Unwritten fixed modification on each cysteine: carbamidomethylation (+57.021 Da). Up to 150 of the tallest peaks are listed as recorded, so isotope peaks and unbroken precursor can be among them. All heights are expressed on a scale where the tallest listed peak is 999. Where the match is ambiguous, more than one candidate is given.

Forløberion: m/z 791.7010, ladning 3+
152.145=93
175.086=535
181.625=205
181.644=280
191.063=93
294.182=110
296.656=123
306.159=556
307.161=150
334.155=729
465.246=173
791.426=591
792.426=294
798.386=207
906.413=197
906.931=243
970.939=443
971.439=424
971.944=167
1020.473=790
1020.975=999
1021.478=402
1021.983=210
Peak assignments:
294.182 y2
306.159 a2
307.161 a2 M+1
334.155 b2
465.246 y4
798.386 y14²⁺
906.413 y16²⁺
970.939 y17²⁺
971.439 y17²⁺ M+1
971.944 y17²⁺ M+2
1020.473 y18²⁺
1020.975 y18²⁺ M+1
1021.478 y18²⁺ M+2
1021.983 y18²⁺ M+3
Proposed sequence: FWVESEGPHANLYSYQGNFK
Confidence: 90%
Modified residues: none; Chemical formula: C111H149N27O32; Matched intensity: 69%; Backbone bonds with an ion: 6 of 19; Protein match: Phospholipid-transporting ATPase DNF2 (DNF2, Q12675); Organism: Saccharomyces cerevisiae; Precursor neutral mass: 2372.081 Da; Order not fixed by the main ion series: F1-W2, S5-E6, G7-Q16, G17-N18, F19-K20

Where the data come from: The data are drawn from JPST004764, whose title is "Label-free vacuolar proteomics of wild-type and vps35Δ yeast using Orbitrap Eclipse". Sample species: Saccharomyces cerevisiae. Conditions of this sample: strain: BY4741; material: isolated vacuoles; genotype: vps35 deletion; time: stationary phase. The protease here was trypsin. Fragmentation was carried out by HCD, with Orbitrap Eclipse as the instrument.